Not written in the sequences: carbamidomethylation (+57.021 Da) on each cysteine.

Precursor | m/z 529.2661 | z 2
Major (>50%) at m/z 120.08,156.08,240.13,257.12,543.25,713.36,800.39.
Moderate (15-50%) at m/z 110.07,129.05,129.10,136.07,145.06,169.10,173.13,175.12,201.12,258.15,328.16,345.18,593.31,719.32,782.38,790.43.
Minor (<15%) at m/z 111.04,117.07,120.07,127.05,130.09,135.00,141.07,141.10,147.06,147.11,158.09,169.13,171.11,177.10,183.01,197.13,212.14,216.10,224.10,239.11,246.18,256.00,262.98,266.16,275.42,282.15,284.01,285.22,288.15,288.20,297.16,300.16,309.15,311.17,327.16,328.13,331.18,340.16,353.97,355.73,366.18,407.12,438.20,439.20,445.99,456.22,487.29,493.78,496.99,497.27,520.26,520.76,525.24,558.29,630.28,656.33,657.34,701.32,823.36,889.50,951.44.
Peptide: GSLSGLSQATH
Confidence: 99%
Species: Homo sapiens; Neutral mass: 1056.518 Da
Fragment assignments:
800.39  y8
713.36  y7
156.08  y1
543.25  y5
240.13  b3-H2O
257.12  y2
201.12  internal SL
328.16  y3
110.07  imm. H
258.15  b3
173.13  internal SL-CO
145.06  b2
345.18  b4
782.38  y8-H2O
327.16  b4-H2O
520.26  precursor-H2O++
497.27  b6-H2O
117.07  a2
239.11  y2-H2O
171.11  internal GL
216.10  internal SQ
525.24  y5-H2O
656.33  y6
439.20  y4-NH3
520.76  precursor-NH3++
438.20  y4-H2O
288.15  internal SLS
127.05  b2-H2O
456.22  y4

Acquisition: In terms of species, the sample is from Homo sapiens. Ion dissociation was performed by HCD.